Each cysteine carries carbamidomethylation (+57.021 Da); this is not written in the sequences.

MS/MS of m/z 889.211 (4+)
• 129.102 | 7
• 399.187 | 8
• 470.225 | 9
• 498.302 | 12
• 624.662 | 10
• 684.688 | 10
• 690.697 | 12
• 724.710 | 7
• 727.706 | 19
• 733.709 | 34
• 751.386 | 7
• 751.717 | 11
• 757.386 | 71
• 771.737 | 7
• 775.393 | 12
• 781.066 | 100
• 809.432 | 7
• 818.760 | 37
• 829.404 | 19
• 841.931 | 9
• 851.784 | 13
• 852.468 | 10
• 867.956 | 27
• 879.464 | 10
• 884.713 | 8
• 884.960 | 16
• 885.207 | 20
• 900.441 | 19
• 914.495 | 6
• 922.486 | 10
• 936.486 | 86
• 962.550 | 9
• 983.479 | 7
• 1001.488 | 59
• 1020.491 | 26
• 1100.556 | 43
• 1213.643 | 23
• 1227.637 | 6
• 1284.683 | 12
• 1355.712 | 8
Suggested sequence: YTLRSHFDGVRALAFHPTEAALVTASEDHTLK (good, 90%)
Mods: none
Chemical formula: C159H245N45O48
Calculated mass: 3552.8114 Da
Matched intensity: 85%
Backbone bonds with an ion: 12 of 31
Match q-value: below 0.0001
Protein: Striatin-3 (LOC113497250, A0A7E5VW16)
Position in protein: 369-400
Measured neutral mass: 3552.815 Da
Residues whose order the peaks leave open: Y1-D8, G9-F15, P17-T18, S26-D28, H29-K32
Matched peaks: [(781.07, "b21³⁺"), (936.49, "b16²⁺"), (757.39, "b20³⁺"), (1001.49, "y9"), (1100.56, "y10"), (818.76, "b22³⁺"), (733.71, "b19³⁺"), (867.96, "b15²⁺"), (1020.49, "b8"), (1213.64, "y11"), (885.21, "precursor-NH3⁴⁺ M+1"), (900.44, "y8"), (829.40, "y7"), (884.96, "precursor-NH3⁴⁺"), (851.78, "b23³⁺"), (1284.68, "y12"), (498.30, "y4"), (690.70, "b18³⁺"), (624.66, "b16³⁺"), (841.93, "y16²⁺"), (470.23, "internal PTEAA"), (1355.71, "y13"), (399.19, "internal PTEA"), (884.71, "precursor-H2O⁴⁺"), (129.10, "y1-H2O"), (983.48, "y9-H2O"), (1227.64, "b22²⁺")]

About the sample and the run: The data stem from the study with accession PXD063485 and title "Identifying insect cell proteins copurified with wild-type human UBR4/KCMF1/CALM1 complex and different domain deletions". The biological source of the sample is Trichoplusia ni. Sample details: strain: High Five cells; material: purified recombinant human UBR4/KCMF1/CALM1 complex with copurified insect proteins; extract: HisTrap affinity and size-exclusion purification. Proteolytic enzyme: trypsin. Spectra from Orbitrap Exploris 480, fragmentation method HCD.